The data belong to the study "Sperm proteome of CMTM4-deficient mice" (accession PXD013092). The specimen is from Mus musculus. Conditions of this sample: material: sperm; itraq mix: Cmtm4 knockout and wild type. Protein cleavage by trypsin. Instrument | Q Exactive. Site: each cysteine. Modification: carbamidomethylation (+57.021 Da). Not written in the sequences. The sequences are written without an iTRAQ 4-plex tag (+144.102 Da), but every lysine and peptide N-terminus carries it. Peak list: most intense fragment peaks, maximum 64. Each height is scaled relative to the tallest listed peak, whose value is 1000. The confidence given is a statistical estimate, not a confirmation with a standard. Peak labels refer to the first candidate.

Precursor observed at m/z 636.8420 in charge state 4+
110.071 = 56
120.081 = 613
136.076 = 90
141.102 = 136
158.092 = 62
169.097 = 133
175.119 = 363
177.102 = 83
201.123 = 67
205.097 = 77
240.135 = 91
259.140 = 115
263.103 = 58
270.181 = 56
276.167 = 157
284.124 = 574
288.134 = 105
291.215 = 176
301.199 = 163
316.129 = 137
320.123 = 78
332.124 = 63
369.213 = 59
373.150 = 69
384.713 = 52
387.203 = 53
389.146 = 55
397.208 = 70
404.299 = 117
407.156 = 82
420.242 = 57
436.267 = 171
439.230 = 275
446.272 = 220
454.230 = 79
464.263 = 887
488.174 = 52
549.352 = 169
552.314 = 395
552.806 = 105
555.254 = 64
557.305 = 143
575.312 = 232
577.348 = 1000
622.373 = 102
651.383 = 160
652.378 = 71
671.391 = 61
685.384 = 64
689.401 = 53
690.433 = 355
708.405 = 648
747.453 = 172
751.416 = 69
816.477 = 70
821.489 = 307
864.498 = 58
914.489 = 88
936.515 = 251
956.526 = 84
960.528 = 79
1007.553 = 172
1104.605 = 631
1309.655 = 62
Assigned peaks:
| m/z | ion |
|---|---|
| 120.081 | imm. F |
| 136.076 | imm. Y |
| 141.102 | int PA-CO |
| 158.092 | y1-NH3 |
| 169.097 | int PA |
| 175.119 | y1 |
| 177.102 | int GF-CO |
| 201.123 | int SI |
| 205.097 | int GF |
| 259.140 | y2-NH3 |
| 263.103 | int FD |
| 270.181 | int LGV |
| 276.167 | y2 |
| 284.124 | int PAD |
| 301.199 | b2 |
| 320.123 | int GFD |
| 369.213 | int SIPA |
| 397.208 | int IPAD |
| 407.156 | int SGFD |
| 436.267 | a3 |
| 439.230 | y3 |
| 454.230 | int PADLG |
| 464.263 | b3 |
| 549.352 | a4 |
| 552.314 | y4 |
| 552.806 | y10++ |
| 577.348 | b4 |
| 651.383 | y5 |
| 690.433 | b5 |
| 708.405 | y6 |
| 747.453 | b6 |
| 816.477 | b7-H2O |
| 821.489 | y7 |
| 936.515 | y8 |
| 960.528 | b9-H2O |
| 1007.553 | y9 |
| 1104.605 | y10 |
| 1309.655 | b12-H2O |
Interpretation: GVYIIGSSGFDSIPADLGVLYTR - secure, 99%
Molecular formula: C114[13C]3H182N27[15N]O35
Calculated monoisotopic mass: 2543.3393 Da
Precursor mass error: -0.2 ppm
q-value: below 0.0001
Protein match: Saccharopine dehydrogenase-like oxidoreductase (Sccpdh, Q8R127)
Protein positions: 145-167
Precursor neutral mass: 2543.339 Da